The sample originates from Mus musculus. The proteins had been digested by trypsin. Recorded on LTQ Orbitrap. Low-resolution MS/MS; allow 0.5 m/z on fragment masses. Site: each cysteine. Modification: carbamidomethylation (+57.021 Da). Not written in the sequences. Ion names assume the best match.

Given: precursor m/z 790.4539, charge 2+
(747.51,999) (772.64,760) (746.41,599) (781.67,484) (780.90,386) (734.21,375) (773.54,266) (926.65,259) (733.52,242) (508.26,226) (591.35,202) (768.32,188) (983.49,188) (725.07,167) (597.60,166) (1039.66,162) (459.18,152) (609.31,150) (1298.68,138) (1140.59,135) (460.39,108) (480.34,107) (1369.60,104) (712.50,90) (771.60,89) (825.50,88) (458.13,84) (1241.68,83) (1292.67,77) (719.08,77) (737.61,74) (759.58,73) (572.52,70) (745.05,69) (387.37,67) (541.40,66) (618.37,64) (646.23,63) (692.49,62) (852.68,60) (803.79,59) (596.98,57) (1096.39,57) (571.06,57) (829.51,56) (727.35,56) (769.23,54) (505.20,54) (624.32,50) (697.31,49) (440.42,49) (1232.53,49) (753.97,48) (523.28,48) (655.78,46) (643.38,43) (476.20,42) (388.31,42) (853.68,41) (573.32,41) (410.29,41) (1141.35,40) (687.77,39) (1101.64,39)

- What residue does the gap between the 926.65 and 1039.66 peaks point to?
  Delta = 113.01; match: leucine or isoleucine (L/I) (residue mass 113.08).

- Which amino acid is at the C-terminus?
  It is lysine (K).

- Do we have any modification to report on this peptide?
  Yes. Reportable: a heavy SILAC label on K15.

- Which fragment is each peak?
  y5 at 597.60, y6 at 712.50, y7 at 825.50, y8 at 926.65, y9 at 1039.66, y10 at 1140.59, y10^2+ at 571.06, y11 at 1241.68, y12 at 1298.68, y13 at 1369.60, y14^2+ at 734.21, b5 at 440.42, b6 at 541.40, b10 at 983.49, y14-H2O^2+ at 725.07, b6-H2O at 523.28, parent-H2O^2+ at 781.67

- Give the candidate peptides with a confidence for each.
  IPAGTTLTLDMLTVK[Label:13C(6)] [99%]

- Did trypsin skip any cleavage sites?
  Zero missed sites.